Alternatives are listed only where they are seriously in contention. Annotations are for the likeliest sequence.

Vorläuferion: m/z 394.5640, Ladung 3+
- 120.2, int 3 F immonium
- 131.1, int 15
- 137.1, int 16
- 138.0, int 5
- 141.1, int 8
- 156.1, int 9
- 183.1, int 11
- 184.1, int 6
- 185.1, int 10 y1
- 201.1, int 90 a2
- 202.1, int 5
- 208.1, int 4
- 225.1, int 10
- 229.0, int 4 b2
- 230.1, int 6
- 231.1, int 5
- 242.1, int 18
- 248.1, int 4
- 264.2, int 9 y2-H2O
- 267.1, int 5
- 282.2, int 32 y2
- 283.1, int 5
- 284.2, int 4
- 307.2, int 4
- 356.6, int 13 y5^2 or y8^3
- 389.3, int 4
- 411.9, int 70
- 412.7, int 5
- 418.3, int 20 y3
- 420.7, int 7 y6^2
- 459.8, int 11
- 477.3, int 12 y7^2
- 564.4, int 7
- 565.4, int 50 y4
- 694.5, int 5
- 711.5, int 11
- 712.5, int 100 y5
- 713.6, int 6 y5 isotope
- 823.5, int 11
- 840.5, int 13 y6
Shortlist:
- DLLQFFK[Label:13C(6)15N(2)]PR[Label:13C(6)15N(4)] | 0.99
Intensity explained: 58%
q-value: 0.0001
From protein: Ubiquitin carboxyl-terminal hydrolase 7 (USP7, Q93009)
Location: 863-871
Species: Homo sapiens

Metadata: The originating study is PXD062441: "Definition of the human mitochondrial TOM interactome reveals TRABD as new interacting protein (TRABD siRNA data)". The material is from Homo sapiens. Conditions of this sample: strain: HEK293 Flp-In T-REx; material: whole cell lysate; medium: SILAC DMEM high glucose with 10% dialyzed FBS; time: 72 h after siRNA transfection; silac mix: TRABD siRNA versus non-targeting siRNA. Proteins were subjected to digestion with trypsin. Fragmentation by HCD; spectra measured on Orbitrap Ascend. Fragment tolerance: 0.5 m/z.